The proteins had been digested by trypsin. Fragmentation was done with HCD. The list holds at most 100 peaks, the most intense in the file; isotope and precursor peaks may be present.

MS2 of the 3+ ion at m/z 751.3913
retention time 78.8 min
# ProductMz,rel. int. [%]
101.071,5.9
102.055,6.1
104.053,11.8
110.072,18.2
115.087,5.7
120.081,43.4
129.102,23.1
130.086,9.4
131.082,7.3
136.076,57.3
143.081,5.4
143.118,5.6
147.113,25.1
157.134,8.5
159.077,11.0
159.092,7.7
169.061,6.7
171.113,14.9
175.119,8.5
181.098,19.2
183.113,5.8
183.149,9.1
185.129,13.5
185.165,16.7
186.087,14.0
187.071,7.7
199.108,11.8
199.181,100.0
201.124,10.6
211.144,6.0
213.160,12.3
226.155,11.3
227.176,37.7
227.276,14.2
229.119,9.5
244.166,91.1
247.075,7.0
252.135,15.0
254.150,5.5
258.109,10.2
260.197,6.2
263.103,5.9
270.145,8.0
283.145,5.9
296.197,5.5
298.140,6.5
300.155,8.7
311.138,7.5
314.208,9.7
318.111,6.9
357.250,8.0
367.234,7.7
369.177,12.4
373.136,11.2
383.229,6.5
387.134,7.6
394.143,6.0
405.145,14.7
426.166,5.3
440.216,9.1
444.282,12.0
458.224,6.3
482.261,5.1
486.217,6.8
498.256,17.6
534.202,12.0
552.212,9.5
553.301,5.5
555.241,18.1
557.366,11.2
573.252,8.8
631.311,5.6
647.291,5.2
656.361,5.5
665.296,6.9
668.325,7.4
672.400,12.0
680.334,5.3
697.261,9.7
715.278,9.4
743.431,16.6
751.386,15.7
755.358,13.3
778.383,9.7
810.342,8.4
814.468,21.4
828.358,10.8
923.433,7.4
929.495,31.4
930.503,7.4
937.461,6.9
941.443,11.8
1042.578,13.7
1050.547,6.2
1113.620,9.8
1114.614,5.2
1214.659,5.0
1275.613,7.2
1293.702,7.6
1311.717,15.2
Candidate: LISAMDFYPTALDAADISIPK 99%
Formula: C103H162N22O32S; Theoretical neutral mass: 2251.1446 Da; Precursor error: +3.3 ppm; Share of listed intensity explained: 74%; Cleavages seen: 17 of 20; Observed mass: 2251.152 Da; Order not fixed by the main ion series: A4-D6
Marked peaks:
- 147.113: y1
- 244.166: y2
- 357.250: y3
- 444.282: y4
- 557.366: y5
- 672.400: y6
- 743.431: y7
- 814.468: y8
- 929.495: y9
- 1042.578: y10
- 1113.620: y11
- 1214.659: y12
- 1311.717: y13
- 656.361: y13(2+)
- 227.176: b2
- 314.208: b3
- 631.311: b6
- 778.383: b7
- 941.443: b8
- 129.102: y1-H2O
- 130.086: y1-NH3
- 226.155: y2-H2O
- 1293.702: y13-H2O
- 296.197: b3-H2O
- 367.234: b4-H2O
- 923.433: b8-H2O
- 199.181: a2
- 751.386: precursor(3+)
- 115.087: internal AA-CO
- 131.082: internal SA-CO
- 143.081: internal AA
- 157.134: internal AL-CO
- 159.077: internal SA
- 171.113: internal PT-CO
- 181.098: internal PT-H2O
- 183.113: internal IS-H2O
- 183.149: internal IP-CO
- 185.129: internal AL
- 187.071: internal DA
- 199.108: internal PT
- 201.124: internal IS
- 211.144: internal IP
- 229.119: internal LD
- 247.075: internal MD
- 252.135: internal PTA-H2O
- 258.109: internal DAA
- 263.103: internal DF
- 270.145: internal PTA
- 283.145: internal FY-CO
- 300.155: internal ALD
- 311.138: internal FY
- 318.111: internal AMD
- 373.136: internal DAAD
- 383.229: internal PTAL
- 394.143: internal MDF
- 405.145: internal SAMD
- 426.166: internal DFY
- 498.256: internal PTALD
- 104.053: immonium M
- 120.081: immonium F
- 136.076: immonium Y
- 930.503: y9 M+1
- 1114.614: y11 M+1